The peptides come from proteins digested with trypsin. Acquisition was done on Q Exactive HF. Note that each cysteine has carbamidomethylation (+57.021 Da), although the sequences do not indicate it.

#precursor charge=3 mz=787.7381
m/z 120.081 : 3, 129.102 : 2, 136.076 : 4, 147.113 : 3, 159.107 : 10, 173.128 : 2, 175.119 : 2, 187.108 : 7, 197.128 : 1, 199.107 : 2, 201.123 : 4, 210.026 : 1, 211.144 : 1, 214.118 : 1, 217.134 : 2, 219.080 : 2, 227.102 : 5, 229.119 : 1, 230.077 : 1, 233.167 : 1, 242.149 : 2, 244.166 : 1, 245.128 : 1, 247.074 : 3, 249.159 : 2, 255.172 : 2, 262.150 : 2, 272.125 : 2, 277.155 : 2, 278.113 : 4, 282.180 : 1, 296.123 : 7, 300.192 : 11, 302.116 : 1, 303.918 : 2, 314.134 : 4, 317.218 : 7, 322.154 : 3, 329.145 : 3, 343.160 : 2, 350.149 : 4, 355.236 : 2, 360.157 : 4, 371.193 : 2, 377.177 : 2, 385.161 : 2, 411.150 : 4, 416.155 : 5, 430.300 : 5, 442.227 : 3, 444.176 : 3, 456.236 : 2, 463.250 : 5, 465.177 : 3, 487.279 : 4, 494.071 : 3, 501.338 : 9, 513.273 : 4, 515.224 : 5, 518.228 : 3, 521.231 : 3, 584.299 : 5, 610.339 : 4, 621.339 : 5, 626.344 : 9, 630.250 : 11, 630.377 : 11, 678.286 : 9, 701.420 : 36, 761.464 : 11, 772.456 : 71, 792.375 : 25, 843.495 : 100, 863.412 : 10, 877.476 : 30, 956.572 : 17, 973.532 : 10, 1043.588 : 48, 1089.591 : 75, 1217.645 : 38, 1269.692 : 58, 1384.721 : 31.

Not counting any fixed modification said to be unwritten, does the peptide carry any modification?
None.

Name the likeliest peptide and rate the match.
SVIYWDNVDPESIAAAEALGIK
ID confidence: secure

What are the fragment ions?
147.11: y(1)
317.22: y(3)
430.30: y(4)
501.34: y(5)
630.38: y(6)
701.42: y(7)
772.46: y(8)
843.50: y(9)
956.57: y(10)
1269.69: y(13)
1384.72: y(14)
187.11: b(2)
300.19: b(3)
463.25: b(4)
129.10: y(1)-H2O
626.34: y(13)-H2O++
282.18: b(3)-H2O
173.13: int(SI-CO)
199.11: int(PE-CO)
201.12: int(SI)
214.12: int(NV)
227.10: int(PE)
230.08: int(DN)
242.15: int(ALG)
249.16: int(IY-CO)
272.13: int(AAE)
277.16: int(IY)
296.12: int(PES-H2O)
314.13: int(PES)
322.15: int(YW-CO)
329.15: int(DNV)
343.16: int(AAAE)
350.15: int(YW)
355.24: int(ALGI)
371.19: int(EALG)
416.16: int(WDN)
465.18: int(YWD)
515.22: int(WDNV)
136.08: imm. Y